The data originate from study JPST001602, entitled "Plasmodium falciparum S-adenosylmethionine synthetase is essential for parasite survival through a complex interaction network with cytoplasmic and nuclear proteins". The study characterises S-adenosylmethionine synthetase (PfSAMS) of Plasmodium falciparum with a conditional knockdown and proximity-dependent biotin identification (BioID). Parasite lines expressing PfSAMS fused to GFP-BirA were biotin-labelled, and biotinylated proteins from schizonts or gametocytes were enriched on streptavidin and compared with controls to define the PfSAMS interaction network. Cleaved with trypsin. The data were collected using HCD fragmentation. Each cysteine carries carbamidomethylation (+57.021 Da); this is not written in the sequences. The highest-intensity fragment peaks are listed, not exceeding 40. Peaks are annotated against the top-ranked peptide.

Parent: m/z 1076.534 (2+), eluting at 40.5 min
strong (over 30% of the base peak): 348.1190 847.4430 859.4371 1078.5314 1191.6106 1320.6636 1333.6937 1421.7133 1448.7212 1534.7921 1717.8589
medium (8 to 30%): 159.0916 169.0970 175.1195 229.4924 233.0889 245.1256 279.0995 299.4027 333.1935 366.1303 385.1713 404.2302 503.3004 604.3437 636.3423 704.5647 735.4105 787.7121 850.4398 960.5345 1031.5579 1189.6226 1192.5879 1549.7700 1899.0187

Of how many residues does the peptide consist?
19 residues.

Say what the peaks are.
175.1195 is y1 +R, 636.3423 is y5, 735.4105 is y6 +V, 850.4398 is y7 +D, 1078.5314 is y9 +NN, 1191.6106 is y10 +L, 1320.6636 is y11 +E, 1421.7133 is y12 +T, 1534.7921 is y13 +L

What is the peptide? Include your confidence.
VGCGPFLTELNNDVGQYLR [confident]
Apparently also in the isolation window: YDSAPATDGSGTALGWTVAWK/2 at m/z 1077.51, with 279.0995 is b2, 333.1935 is y2, 366.1303 is b3, 404.2302 is y3, 503.3004 is y4, 604.3437 is y5, 847.4430 is y7, 960.5345 is y8, 1333.6937 is y13, 1448.7212 is y14, 1549.7700 is y15, 1717.8589 is y17